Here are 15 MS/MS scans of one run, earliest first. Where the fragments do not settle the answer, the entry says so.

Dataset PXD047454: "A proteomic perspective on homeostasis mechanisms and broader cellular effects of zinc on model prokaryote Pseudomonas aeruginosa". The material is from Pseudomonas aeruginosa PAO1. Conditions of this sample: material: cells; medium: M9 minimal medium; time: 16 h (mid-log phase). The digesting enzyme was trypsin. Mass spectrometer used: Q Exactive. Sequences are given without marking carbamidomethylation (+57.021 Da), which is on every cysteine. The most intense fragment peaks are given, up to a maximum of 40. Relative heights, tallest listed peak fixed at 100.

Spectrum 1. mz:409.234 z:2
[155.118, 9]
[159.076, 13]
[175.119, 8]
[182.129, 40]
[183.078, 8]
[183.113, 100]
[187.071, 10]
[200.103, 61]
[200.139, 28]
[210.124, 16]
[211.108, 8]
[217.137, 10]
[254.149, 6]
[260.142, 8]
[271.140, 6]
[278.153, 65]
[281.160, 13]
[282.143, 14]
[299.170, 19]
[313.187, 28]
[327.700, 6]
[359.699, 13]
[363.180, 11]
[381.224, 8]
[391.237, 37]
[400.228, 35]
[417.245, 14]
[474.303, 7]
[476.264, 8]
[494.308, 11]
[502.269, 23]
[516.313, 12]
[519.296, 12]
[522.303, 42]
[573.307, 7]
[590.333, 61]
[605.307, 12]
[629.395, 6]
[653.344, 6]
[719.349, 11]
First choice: QVAQIMK [0.99]
Cleavages seen: 4 of 6 | Residues the ladder does not order: Q1-V2, M6-K7
Interpreted peaks: internal AQ at 200.103, a2 at 200.139, b2-H2O at 210.124, b2-NH3 at 211.108, y2-H2O at 260.142, y2 at 278.153, b3-H2O at 281.160, b3-NH3 at 282.143, b3 at 299.170, internal AQI at 313.187, y3 at 391.237, precursor-H2O++ at 400.228, y4-NH3 at 502.269, y4 at 519.296, b5-H2O at 522.303, y5-NH3 at 573.307, y5 at 590.333, b6-H2O at 653.344

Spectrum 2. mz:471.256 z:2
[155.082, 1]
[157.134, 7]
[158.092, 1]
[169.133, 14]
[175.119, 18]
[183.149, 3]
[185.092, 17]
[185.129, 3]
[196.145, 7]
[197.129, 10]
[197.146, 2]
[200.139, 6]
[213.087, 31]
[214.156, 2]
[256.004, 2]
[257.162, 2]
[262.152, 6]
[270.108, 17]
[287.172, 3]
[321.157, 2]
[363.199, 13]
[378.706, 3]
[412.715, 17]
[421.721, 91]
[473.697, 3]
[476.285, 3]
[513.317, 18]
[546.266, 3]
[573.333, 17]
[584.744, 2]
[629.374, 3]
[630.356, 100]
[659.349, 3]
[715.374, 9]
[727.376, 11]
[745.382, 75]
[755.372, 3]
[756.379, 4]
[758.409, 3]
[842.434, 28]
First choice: VPDGPLTSR [0.99]
Cleavages seen: 8 of 8 | Residues the ladder does not order: none
Interpreted peaks: internal GP at 155.082, y1-NH3 at 158.092, a2 at 169.133, y1 at 175.119, internal PD-CO at 185.092, b2 at 197.129, internal PD at 213.087, y2 at 262.152, internal PDG at 270.108, y5++ at 287.172, y3 at 363.199, y8-H2O++ at 412.715, y8++ at 421.721, y4 at 476.285, y5 at 573.333, y6 at 630.356, y7-H2O at 727.376, y7 at 745.382, y8 at 842.434

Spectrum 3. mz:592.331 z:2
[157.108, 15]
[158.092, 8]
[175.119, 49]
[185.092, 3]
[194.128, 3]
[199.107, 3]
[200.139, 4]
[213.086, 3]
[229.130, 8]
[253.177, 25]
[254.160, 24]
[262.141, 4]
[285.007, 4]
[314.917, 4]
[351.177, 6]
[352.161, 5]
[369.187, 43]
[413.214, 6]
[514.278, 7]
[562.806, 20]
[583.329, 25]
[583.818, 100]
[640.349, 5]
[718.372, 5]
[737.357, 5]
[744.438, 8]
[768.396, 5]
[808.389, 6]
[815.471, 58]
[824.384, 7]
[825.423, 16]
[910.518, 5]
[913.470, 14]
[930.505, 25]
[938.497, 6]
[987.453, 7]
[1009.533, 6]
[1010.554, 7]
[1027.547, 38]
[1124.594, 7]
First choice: RPDASLQGLAR [0.99]
Cleavages seen: 9 of 10 | Residues the ladder does not order: S5-L6
Interpreted peaks: y1-H2O at 157.108, y1-NH3 at 158.092, y1 at 175.119, internal PD-CO at 185.092, internal PD at 213.086, y2-NH3 at 229.130, b2 at 254.160, b3-H2O at 351.177, b3-NH3 at 352.161, b3 at 369.187, b8++ at 413.214, y10++ at 514.278, precursor-H2O++ at 583.329, precursor-NH3++ at 583.818, b6 at 640.349, y7 at 744.438, b7 at 768.396, b8-NH3 at 808.389, y8 at 815.471, b8 at 825.423, y9-NH3 at 913.470, y9 at 930.505, b9 at 938.497, b10 at 1009.533, y10 at 1027.547

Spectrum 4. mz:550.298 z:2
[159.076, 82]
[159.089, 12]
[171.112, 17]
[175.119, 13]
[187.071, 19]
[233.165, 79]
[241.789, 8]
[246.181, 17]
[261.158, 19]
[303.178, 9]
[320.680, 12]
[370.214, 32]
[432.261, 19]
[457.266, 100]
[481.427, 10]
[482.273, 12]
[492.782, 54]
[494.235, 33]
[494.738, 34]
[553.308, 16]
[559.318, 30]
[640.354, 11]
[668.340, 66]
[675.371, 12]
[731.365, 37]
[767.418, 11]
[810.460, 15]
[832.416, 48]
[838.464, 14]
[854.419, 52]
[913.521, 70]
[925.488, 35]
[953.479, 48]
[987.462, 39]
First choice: DAPIRDWVK [0.99]
Cleavages seen: 6 of 8 | Residues the ladder does not order: P3-R5
Interpreted peaks: a2 at 159.076, imm. W at 159.089, b2 at 187.071, y2 at 246.181, y3 at 432.261, y7++ at 457.266, internal PIRD at 482.273, y8++ at 492.782, b5 at 553.308, b6 at 668.340, internal PIRDWV at 767.418, b7 at 854.419, y7 at 913.521, a8 at 925.488, b8 at 953.479

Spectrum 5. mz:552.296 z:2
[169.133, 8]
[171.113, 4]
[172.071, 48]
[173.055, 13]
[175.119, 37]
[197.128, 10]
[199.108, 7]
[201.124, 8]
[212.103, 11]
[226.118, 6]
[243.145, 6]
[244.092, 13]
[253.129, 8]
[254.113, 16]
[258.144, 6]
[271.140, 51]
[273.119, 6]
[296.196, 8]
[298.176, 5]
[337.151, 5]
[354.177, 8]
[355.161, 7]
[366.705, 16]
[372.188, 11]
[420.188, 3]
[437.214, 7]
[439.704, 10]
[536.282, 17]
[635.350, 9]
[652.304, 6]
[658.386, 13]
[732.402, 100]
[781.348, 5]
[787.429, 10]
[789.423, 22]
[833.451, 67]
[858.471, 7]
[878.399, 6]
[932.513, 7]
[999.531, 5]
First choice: NGVTPVVFDR [0.99]
Cleavages seen: 7 of 9 | Residues the ladder does not order: N1-G2, F8-D9
Interpreted peaks: internal PV-CO at 169.133, internal TP-CO at 171.113, b2 at 172.071, y1 at 175.119, internal PV at 197.128, internal TP at 199.108, internal VT at 201.124, a3 at 243.145, b3-H2O at 253.129, b3-NH3 at 254.113, internal GVT at 258.144, b3 at 271.140, y2-NH3 at 273.119, internal PVV at 296.196, internal VTP at 298.176, b4-H2O at 354.177, b4-NH3 at 355.161, y6++ at 366.705, b4 at 372.188, y3-NH3 at 420.188, y3 at 437.214, y4 at 536.282, y5 at 635.350, y6 at 732.402, y7 at 833.451, y8 at 932.513
Another precursor seems to contribute: DGAAEAVEALR [z=2] - b2 at 173.055, b3 at 244.092, y6 at 658.386, y7 at 787.429, y8 at 858.471

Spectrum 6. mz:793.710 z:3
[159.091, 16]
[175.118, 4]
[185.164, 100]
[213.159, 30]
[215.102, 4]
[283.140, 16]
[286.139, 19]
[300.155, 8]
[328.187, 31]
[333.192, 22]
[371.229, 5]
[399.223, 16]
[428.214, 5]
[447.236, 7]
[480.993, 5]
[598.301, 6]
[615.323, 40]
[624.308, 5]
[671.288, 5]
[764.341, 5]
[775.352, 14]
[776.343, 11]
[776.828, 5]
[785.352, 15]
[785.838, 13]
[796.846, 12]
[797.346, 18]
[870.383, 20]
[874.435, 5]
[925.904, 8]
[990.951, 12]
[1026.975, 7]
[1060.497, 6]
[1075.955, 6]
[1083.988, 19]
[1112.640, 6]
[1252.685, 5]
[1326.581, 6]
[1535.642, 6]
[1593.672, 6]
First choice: LVDALQFHEEHGEVCPANWK [0.99]
Cleavages seen: 12 of 19 | Residues the ladder does not order: L1-V2, L5-Q6, H8-E9, E10-H11, G12-E13, P16-A17, W19-K20
Interpreted peaks: imm. W at 159.091, a2 at 185.164, b2 at 213.159, internal VD at 215.102, internal PAN at 283.140, internal VDA at 286.139, internal DAL at 300.155, b3 at 328.187, y2 at 333.192, a4 at 371.229, b4 at 399.223, internal DALQ at 428.214, y3 at 447.236, y5-NH3 at 598.301, y5 at 615.323, y6 at 775.352, y13++ at 796.846, y13++ isotope at 797.346, y14++ at 870.383, y7 at 874.435, y15-NH3++ at 925.904, y16++ at 990.951, y9 at 1060.497, y18++ at 1083.988, y11 at 1326.581

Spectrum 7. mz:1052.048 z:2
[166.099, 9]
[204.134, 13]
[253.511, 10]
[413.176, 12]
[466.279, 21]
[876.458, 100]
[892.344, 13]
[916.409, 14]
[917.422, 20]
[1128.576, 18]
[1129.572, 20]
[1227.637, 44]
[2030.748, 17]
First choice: LVSGHSGYDIVVPSNNFLGK [0.60]
Interpreted peaks: y2 at 204.134, internal PSNN at 413.176, y8 at 876.458, b9 at 916.409, b11 at 1128.576, b11 isotope at 1129.572, b12 at 1227.637

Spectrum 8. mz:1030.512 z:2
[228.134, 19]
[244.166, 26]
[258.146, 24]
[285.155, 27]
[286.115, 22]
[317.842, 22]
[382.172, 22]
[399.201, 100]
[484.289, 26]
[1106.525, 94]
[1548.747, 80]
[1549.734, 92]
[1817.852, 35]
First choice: INGNIGNSALGSSIEEEVEK [0.90]
Cleavages seen: 5 of 19 | Residues the ladder does not order: I1-N2, G6-L10, G11-K20
Interpreted peaks: b2 at 228.134, y2-H2O at 258.146, b3 at 285.155, internal NGN at 286.115, b4-NH3 at 382.172, b4 at 399.201, y10 at 1106.525, y15 at 1548.747

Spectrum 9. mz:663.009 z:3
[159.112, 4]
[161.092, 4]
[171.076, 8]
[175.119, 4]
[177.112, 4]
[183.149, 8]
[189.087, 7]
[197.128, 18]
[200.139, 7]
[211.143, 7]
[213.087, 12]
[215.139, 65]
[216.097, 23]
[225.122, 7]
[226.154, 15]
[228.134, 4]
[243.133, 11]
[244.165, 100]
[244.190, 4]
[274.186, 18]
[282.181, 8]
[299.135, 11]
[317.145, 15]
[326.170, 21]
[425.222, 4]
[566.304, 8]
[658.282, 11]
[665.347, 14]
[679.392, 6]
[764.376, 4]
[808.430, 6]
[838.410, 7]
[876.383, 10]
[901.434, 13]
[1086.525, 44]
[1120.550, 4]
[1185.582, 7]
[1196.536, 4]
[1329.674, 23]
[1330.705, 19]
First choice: EITSQVPLAFHLEYDPK [0.90]
Cleavages seen: 5 of 16 | Residues the ladder does not order: E1-I2, T3-V6, P7-F10, L12-D15, P16-K17
Interpreted peaks: internal TS-CO at 161.092, internal TS-H2O at 171.076, internal PL-CO at 183.149, internal TS at 189.087, internal VP at 197.128, internal QV-CO at 200.139, internal PL at 211.143, internal DP at 213.087, a2 at 215.139, internal SQ at 216.097, b2-H2O at 225.122, y2-H2O at 226.154, internal QV at 228.134, b2 at 243.133, y2 at 244.165, internal PLA at 282.181, y5-H2O++ at 317.145, b3-H2O at 326.170, internal PLAFH at 566.304, y11++ at 665.347, internal PLAFHL at 679.392, y6 at 764.376, y7 at 901.434, y11 at 1329.674

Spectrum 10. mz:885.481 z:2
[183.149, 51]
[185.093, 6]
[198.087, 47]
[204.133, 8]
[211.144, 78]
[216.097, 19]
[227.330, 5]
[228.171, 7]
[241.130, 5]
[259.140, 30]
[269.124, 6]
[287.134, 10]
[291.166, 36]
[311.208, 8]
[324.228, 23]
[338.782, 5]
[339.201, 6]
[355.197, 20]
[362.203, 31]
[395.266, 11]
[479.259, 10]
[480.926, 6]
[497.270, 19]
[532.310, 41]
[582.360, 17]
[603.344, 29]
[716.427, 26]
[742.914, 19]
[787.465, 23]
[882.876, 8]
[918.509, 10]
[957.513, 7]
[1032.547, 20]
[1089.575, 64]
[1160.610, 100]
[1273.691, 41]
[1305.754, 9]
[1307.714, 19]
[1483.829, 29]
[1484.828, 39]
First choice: GTGAPLIAGNMALAGLASGK [0.99]
Cleavages seen: 14 of 19 | Residues the ladder does not order: G1-G3, P5-L6, G15-L16, G19-K20
Interpreted peaks: internal PL-CO at 183.149, b3-H2O at 198.087, y2 at 204.133, internal PL at 211.144, b3 at 216.097, a4 at 259.140, b4-H2O at 269.124, b4 at 287.134, y3 at 291.166, internal PLI at 324.228, internal GAPL at 339.201, y4 at 362.203, internal APLI at 395.266, b6-H2O at 479.259, b6 at 497.270, y6 at 532.310, y7 at 603.344, y8 at 716.427, y9 at 787.465, y10 at 918.509, y11 at 1032.547, y12 at 1089.575, y13 at 1160.610, y14 at 1273.691, y16 at 1483.829, y16 isotope at 1484.828

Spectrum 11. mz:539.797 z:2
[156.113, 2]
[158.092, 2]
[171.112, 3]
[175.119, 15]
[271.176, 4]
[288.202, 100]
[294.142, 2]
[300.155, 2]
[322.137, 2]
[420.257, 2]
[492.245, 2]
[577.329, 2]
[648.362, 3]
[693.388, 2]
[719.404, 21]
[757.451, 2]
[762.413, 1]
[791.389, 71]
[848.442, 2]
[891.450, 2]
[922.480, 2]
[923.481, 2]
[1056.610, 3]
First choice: LGGYATLDLR [0.85]
Cleavages seen: 3 of 9 | Residues the ladder does not order: L1-G2, G3-D8
Interpreted peaks: y1-NH3 at 158.092, b2 at 171.112, y1 at 175.119, y2-NH3 at 271.176, y2 at 288.202, b8 at 791.389, y8-NH3 at 891.450

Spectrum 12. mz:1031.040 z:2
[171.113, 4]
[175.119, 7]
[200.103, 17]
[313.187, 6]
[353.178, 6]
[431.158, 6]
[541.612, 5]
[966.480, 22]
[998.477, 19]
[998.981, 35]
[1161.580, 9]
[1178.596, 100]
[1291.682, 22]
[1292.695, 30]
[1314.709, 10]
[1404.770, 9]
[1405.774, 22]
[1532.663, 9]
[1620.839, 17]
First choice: AQLGASEILPTAGCAFISVR [0.90]
Cleavages seen: 7 of 19 | Residues the ladder does not order: A1-Q2, G4-A5, S6-E7, P10-V19
Interpreted peaks: internal LG at 171.113, y1 at 175.119, b2 at 200.103, b3 at 313.187, b4-NH3 at 353.178, y11-NH3 at 1161.580, y11 at 1178.596, y12 at 1291.682, y12 isotope at 1292.695, y13 at 1404.770, y15 at 1620.839

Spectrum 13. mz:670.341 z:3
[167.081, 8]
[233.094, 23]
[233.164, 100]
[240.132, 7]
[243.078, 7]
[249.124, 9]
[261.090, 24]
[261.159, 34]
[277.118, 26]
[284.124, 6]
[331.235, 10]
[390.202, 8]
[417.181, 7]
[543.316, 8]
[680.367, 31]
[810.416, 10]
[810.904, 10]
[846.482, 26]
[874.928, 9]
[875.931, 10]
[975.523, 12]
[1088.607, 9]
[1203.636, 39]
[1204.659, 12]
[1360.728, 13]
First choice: LFEMEGVDLEFRPDALK [0.99]
Cleavages seen: 9 of 16 | Residues the ladder does not order: L1-F2, M4-E5, G6-V7, F11-R12, P13-D14, A15-K17
Interpreted peaks: internal EM-CO at 233.094, a2 at 233.164, internal EM-H2O at 243.078, internal FE-CO at 249.124, internal EM at 261.090, b2 at 261.159, internal FE at 277.118, internal PDA at 284.124, y3 at 331.235, b3 at 390.202, internal MEGV at 417.181, y5 at 543.316, y12++ at 680.367, y7 at 846.482, y15++ at 874.928, y8 at 975.523, y9 at 1088.607, y10 at 1203.636

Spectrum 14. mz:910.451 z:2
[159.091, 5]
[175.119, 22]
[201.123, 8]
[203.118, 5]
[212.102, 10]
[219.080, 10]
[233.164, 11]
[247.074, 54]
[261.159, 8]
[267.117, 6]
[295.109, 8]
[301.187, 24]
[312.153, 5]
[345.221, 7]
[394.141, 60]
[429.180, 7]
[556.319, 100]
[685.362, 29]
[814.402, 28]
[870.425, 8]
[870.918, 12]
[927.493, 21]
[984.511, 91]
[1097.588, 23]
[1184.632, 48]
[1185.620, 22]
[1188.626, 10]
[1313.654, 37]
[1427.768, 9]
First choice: DMFLESLGLEEPGLNR [0.99]
Cleavages seen: 11 of 15 | Residues the ladder does not order: D1-M2, P12-N15
Interpreted peaks: y1 at 175.119, internal SL at 201.123, a2 at 219.080, internal FL-CO at 233.164, b2 at 247.074, internal FL at 261.159, b3 at 394.141, y5 at 556.319, y6 at 685.362, y7 at 814.402, y8 at 927.493, y9 at 984.511, y10 at 1097.588, y11 at 1184.632, y12 at 1313.654

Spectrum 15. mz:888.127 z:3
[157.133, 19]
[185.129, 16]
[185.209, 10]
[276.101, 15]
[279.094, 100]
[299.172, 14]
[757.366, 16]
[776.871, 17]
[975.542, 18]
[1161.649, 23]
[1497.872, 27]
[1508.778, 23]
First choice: ALTNEDIINAVSEMSVM[+15.9949]QVVELIK [0.60]
Interpreted peaks: a2 at 157.133, b2 at 185.129, internal INA at 299.172, b7 at 757.366, y8 at 975.542, y10 at 1161.649, y13 at 1508.778